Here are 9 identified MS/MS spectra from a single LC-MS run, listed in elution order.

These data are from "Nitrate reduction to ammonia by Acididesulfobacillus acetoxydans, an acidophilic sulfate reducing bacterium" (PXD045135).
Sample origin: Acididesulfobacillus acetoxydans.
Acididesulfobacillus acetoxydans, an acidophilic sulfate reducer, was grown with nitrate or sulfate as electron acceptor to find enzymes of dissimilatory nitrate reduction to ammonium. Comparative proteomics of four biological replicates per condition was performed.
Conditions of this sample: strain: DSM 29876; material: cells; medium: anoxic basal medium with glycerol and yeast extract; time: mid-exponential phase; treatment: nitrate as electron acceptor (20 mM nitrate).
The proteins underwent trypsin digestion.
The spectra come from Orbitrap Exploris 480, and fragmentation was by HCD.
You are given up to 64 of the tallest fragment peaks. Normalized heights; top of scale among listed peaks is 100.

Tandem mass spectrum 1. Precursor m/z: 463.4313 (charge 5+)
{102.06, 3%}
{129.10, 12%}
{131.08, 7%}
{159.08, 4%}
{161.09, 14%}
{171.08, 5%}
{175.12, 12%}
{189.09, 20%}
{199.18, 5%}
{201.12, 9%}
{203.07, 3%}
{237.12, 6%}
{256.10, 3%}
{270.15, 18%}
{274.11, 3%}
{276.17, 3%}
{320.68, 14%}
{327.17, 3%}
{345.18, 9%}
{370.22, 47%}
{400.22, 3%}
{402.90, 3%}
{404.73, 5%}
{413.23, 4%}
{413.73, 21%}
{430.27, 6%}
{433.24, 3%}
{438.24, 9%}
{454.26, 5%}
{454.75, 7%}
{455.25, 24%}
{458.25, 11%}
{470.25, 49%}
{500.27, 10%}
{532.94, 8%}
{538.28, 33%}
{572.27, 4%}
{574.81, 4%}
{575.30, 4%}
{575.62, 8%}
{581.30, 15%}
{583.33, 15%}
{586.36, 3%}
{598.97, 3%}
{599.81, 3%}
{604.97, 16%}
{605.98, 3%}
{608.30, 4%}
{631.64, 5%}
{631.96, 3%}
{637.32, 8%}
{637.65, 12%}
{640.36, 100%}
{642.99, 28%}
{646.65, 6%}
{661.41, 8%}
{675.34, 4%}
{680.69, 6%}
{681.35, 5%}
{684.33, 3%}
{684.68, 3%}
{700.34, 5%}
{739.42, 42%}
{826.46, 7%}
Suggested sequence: ASDLNAENSGRPPEDRETAKR - 99%
Modified residues: none
Species: Acididesulfobacillus acetoxydans
Measured neutral mass: 2312.120 Da
Peak labels:
| m/z | ion |
|---|---|
| 538.28 | y14 3+ |
| 642.99 | y17 3+ |
| 604.97 | y16 3+ |
| 581.30 | y15 3+ |
| 175.12 | y1 |
| 500.27 | y13 3+ |
| 438.24 | y7 2+ |
| 131.08 | a2 |
| 680.69 | y18 3+ |
| 572.27 | b6 |
| 159.08 | b2 |
| 599.81 | y10 2+ |
| 274.11 | b3 |
| 102.06 | immonium E |
| 256.10 | b3-H2O |

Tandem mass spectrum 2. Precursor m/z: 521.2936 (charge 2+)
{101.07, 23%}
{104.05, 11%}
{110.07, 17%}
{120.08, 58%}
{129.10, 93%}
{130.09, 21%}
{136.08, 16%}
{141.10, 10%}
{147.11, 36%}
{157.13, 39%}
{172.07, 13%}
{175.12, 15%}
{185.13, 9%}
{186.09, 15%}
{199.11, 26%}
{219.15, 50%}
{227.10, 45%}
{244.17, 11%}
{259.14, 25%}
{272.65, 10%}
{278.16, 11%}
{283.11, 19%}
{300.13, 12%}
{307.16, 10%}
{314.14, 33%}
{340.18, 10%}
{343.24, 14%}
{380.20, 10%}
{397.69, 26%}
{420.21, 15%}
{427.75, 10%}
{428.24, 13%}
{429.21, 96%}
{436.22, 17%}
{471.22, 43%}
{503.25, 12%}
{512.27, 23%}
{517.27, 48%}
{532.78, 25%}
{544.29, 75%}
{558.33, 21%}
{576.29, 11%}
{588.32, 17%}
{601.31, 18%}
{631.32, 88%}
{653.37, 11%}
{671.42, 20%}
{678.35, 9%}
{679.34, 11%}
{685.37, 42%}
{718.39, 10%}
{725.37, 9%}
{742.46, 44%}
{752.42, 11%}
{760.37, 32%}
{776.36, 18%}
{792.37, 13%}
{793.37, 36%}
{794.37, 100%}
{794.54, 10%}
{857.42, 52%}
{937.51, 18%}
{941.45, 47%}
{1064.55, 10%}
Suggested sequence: NGQALNTPVK - 90%
Modified residues: none
Species: Acididesulfobacillus acetoxydans
Measured neutral mass: 1040.573 Da
Peak labels:
| m/z | ion |
|---|---|
| 129.10 | y1-H2O |
| 742.46 | y7 |
| 147.11 | y1 |
| 101.07 | immonium Q |
| 558.33 | y5 |
| 130.09 | y1-NH3 |
| 671.42 | y6 |
| 283.11 | b3-NH3 |
| 343.24 | y3 |
| 172.07 | b2 |
| 300.13 | b3 |
Further peaks fit a co-eluting peptide: MKLHELKPAPGSTR/3 at m/z 522.29, with y1 175.12, y5 517.27, y6 588.32, y7 685.37, b6 752.42

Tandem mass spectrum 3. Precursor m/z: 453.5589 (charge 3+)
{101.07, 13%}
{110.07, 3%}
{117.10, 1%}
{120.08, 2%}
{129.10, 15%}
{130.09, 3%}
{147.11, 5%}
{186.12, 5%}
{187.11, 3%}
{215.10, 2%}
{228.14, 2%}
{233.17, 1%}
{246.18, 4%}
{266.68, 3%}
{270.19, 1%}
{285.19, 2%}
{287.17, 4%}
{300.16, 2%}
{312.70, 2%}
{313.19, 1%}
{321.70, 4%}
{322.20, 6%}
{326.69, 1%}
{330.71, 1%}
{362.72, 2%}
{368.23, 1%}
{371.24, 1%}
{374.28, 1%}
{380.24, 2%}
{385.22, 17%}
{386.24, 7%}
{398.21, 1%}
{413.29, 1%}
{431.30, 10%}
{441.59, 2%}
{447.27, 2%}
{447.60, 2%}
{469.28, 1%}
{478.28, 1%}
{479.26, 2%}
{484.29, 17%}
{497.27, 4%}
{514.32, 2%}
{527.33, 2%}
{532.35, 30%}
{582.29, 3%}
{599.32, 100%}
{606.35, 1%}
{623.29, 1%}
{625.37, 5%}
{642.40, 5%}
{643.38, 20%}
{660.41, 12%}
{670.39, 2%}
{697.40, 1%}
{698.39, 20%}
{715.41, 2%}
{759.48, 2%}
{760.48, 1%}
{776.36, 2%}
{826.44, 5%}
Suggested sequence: LFNAHPTGEMNK - 90%
Modified residues: none
Species: Acididesulfobacillus acetoxydans
Measured neutral mass: 1357.655 Da
Peak labels:
| m/z | ion |
|---|---|
| 129.10 | y1-H2O |
| 147.11 | y1 |
| 130.09 | y1-NH3 |
| 110.07 | immonium H |
| 776.36 | y7 |
| 120.08 | immonium F |
| 233.17 | a2 |
| 623.29 | y11 2+ |
Further peaks fit a co-eluting peptide: RIDVDVQTGKVK/3 at m/z 453.27, with y2 246.18, b2 270.19, y3 374.28, b3 385.22, y4 431.30, b4 484.29, y5 532.35, b5 599.32, y6 660.41, b6 698.39, b7 826.44

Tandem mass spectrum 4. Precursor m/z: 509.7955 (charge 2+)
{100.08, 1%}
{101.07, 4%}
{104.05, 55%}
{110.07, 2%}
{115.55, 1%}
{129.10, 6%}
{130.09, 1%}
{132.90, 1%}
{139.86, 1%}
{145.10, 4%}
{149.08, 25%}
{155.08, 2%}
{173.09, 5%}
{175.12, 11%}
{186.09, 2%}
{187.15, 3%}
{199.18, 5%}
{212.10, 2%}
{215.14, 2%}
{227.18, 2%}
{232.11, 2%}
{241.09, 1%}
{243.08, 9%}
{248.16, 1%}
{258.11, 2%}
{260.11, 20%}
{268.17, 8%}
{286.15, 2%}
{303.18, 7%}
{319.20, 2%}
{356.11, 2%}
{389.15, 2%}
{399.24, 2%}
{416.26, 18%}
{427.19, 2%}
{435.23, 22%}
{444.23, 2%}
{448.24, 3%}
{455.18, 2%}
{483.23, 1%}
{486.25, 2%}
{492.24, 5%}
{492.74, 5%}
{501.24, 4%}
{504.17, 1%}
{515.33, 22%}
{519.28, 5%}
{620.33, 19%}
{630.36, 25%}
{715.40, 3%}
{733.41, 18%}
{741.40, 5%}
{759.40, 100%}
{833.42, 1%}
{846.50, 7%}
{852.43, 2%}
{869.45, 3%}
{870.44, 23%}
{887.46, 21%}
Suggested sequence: ATILTAEATK - 90%
Modified residues: none
Species: Acididesulfobacillus acetoxydans
Measured neutral mass: 1017.576 Da
Peak labels:
| m/z | ion |
|---|---|
| 620.33 | y6 |
| 733.41 | y7 |
| 268.17 | b3-H2O |
| 846.50 | y8 |
| 129.10 | y1-H2O |
| 519.28 | y5 |
| 173.09 | b2 |
| 145.10 | a2 |
| 715.40 | y7-H2O |
| 448.24 | y4 |
| 319.20 | y3 |
| 155.08 | b2-H2O |
| 248.16 | y2 |
| 130.09 | y1-NH3 |
Further peaks fit a co-eluting peptide: MQEDVLQR/2 at m/z 509.76, with y1 175.12, b2 260.11, y2 303.18, b3 389.15, y3 416.26, y4 515.33, y5 630.36, y6 759.40, y7 887.46

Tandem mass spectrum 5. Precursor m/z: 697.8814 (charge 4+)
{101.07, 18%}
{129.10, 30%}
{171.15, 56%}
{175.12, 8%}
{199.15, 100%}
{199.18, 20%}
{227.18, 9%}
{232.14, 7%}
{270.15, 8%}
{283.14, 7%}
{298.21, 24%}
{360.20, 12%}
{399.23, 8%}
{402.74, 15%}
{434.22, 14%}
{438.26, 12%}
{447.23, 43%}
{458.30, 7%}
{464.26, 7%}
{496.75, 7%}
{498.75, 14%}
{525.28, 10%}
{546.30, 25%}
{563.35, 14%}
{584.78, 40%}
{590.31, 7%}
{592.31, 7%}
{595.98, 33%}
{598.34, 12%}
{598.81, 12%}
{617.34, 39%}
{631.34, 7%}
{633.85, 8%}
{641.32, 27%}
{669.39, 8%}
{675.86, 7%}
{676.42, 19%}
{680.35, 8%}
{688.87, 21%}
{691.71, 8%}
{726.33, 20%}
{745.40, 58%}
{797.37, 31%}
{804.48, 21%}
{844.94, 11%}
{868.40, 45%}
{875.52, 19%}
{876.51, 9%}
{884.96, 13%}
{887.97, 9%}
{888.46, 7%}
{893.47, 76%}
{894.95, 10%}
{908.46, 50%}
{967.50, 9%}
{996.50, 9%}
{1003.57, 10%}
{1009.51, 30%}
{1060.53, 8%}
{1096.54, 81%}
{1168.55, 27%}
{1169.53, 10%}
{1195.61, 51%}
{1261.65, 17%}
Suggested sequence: GGVHLVLQAQPGANGKPITKDDMDKAK - 90%
Modified residues: none
Species: Acididesulfobacillus acetoxydans
Measured neutral mass: 2787.496 Da
Peak labels:
| m/z | ion |
|---|---|
| 893.47 | y17 2+ |
| 595.98 | y17 3+ |
| 129.10 | y1-H2O |
| 804.48 | b8 |
| 875.52 | b9 |
| 676.42 | b7 |
| 101.07 | immonium Q |
| 1261.65 | y11 |
| 402.74 | b8 2+ |
| 884.96 | y17-NH3 2+ |
| 438.26 | b9 2+ |
| 844.94 | y16 2+ |
| 1003.57 | b10 |
| 592.31 | y5 |
| 464.26 | b5 |
| 631.34 | y11 2+ |
Further peaks fit a co-eluting peptide: VVVSTYQAVSGAGR/2 at m/z 697.38, with y1 175.12, b2 199.15, y2 232.14, b3 298.21, y4 360.20, y5 447.23, y6 546.30, y7 617.34, y8 745.40, y9 908.46, y10 1009.51, y11 1096.54, y12 1195.61

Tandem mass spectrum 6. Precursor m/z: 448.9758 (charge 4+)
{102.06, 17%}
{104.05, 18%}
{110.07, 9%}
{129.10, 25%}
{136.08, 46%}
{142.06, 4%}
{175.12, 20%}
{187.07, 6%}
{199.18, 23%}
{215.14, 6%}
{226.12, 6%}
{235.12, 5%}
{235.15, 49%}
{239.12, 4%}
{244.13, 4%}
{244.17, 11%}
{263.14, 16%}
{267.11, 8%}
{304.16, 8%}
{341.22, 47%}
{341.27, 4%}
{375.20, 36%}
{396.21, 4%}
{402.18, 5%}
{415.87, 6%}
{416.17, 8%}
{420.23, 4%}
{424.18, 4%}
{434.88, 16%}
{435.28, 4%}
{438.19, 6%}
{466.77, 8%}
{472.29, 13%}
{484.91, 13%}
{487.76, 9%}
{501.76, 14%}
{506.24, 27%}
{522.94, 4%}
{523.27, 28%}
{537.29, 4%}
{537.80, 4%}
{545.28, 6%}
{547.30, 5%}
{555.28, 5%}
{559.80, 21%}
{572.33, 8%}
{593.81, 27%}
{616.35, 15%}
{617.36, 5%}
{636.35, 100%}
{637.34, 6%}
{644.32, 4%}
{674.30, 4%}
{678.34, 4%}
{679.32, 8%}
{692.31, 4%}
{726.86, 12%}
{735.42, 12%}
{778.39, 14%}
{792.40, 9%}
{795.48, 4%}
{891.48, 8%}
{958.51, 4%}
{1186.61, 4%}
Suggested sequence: LEKHPYAYVGEMAER - 99%
Modified residues: none
Species: Acididesulfobacillus acetoxydans
Measured neutral mass: 1791.874 Da
Peak labels:
| m/z | ion |
|---|---|
| 136.08 | immonium Y |
| 375.20 | y3 |
| 506.24 | y4 |
| 175.12 | y1 |
| 104.05 | immonium M |
| 102.06 | immonium E |
| 501.76 | b8 2+ |
| 110.07 | immonium H |
| 304.16 | y2 |
| 215.14 | a2 |
| 644.32 | b11 2+ |
| 692.31 | y6 |
| 674.30 | y6-H2O |
| 420.23 | b7 2+ |

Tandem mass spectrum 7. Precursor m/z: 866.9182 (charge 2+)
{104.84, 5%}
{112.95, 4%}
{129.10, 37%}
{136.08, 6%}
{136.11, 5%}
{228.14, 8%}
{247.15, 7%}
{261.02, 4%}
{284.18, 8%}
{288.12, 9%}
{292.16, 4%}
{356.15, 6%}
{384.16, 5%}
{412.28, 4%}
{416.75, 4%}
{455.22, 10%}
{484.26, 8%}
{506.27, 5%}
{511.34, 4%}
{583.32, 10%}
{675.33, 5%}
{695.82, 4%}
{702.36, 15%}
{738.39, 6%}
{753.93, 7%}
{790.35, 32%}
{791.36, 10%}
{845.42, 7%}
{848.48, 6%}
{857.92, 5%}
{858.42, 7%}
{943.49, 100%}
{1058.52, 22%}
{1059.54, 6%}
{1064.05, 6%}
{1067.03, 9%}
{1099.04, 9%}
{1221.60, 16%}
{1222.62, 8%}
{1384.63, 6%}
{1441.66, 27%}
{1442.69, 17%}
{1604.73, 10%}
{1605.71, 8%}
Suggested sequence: KYGYYDPETVENVR - 90%
Modified residues: none
Species: Acididesulfobacillus acetoxydans
Measured neutral mass: 1731.822 Da
Peak labels:
| m/z | ion |
|---|---|
| 943.49 | y8 |
| 790.35 | b6 |
| 1441.66 | y12 |
| 1058.52 | y9 |
| 1221.60 | y10 |
| 1604.73 | y13 |
| 858.42 | precursor-H2O 2+ 13C |
| 136.08 | immonium Y |
| 1384.63 | y11 |
| 857.92 | precursor-H2O 2+ |
| 384.16 | internal-YGY |
| 292.16 | b2 |

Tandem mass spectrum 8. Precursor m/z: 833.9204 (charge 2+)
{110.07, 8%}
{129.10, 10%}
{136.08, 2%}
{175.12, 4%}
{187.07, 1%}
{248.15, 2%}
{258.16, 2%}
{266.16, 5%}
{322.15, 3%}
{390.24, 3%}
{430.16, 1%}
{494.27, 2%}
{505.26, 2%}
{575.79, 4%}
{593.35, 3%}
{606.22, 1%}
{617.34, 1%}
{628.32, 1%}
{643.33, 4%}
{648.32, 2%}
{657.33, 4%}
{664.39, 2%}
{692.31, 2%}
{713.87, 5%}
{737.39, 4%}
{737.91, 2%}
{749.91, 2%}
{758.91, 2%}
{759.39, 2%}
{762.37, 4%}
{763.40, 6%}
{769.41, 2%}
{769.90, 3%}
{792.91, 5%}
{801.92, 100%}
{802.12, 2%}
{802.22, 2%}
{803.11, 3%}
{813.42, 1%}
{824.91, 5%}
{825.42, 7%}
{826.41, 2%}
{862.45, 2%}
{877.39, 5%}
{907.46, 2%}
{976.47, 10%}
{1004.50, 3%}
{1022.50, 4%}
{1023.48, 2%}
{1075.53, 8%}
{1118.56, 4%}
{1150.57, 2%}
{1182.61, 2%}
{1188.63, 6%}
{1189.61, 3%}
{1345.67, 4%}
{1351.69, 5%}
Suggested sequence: EGAYATLRLPSGEM(ox)R - 90%
Modified residues: oxidation on M14
Species: Acididesulfobacillus acetoxydans
Measured neutral mass: 1665.826 Da
Peak labels:
| m/z | ion |
|---|---|
| 801.92 | precursor-CH4SO 2+ |
| 825.42 | precursor-NH3 2+ |
| 824.91 | precursor-H2O 2+ |
| 1345.67 | b13 |
| 737.39 | y14-CH4SO 2+ |
| 175.12 | y1 |
| 322.15 | y2 |
| 258.16 | y2-CH4SO |
| 692.31 | y6 |
| 862.45 | b8 |
| 136.08 | immonium Y |
| 769.41 | y14 2+ |
| 187.07 | b2 |
Further peaks fit a co-eluting peptide: HKDIVAGGEDKYLVVDEQDGSVK/3 at m/z 834.43, with b2 266.16, y4 390.24, b4 494.27, y5 505.26, b5 593.35, y7 762.37, y8 877.39, b9 907.46, y9 976.47, b10 1022.50, y10 1075.53, y12 1351.69

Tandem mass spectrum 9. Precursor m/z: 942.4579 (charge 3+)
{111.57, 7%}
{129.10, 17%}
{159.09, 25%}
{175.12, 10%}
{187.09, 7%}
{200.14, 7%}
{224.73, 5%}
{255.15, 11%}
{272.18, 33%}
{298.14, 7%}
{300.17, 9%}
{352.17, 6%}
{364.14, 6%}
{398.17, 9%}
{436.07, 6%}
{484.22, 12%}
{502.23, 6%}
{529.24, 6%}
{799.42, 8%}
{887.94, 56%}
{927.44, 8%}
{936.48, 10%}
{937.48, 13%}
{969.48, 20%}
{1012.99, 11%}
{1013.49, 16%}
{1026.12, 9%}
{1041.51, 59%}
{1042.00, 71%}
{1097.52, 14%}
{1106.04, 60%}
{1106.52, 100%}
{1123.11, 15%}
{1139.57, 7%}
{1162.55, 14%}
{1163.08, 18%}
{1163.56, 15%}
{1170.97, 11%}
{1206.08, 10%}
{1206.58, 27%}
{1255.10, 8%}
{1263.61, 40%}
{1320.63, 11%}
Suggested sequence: WLDSIEGSYPAGATEVLQDEEGRFR - 90%
Modified residues: none
Species: Acididesulfobacillus acetoxydans
Measured neutral mass: 2824.352 Da
Peak labels:
| m/z | ion |
|---|---|
| 1106.04 | y20 2+ |
| 1041.51 | y19 2+ |
| 887.94 | y16 2+ |
| 1263.61 | y23 2+ |
| 272.18 | a2 |
| 1206.58 | y22 2+ 13C |
| 159.09 | immonium W |
| 969.48 | y17 2+ |
| 1013.49 | y18 2+ 13C |
| 1162.55 | y21 2+ |
| 1097.52 | y20-NH3 2+ |
| 484.22 | b4-H2O |
| 1012.99 | y18 2+ |
| 1206.08 | y22 2+ |
| 175.12 | y1 |
| 300.17 | b2 |
| 1255.10 | y23-NH3 2+ |
| 502.23 | b4 |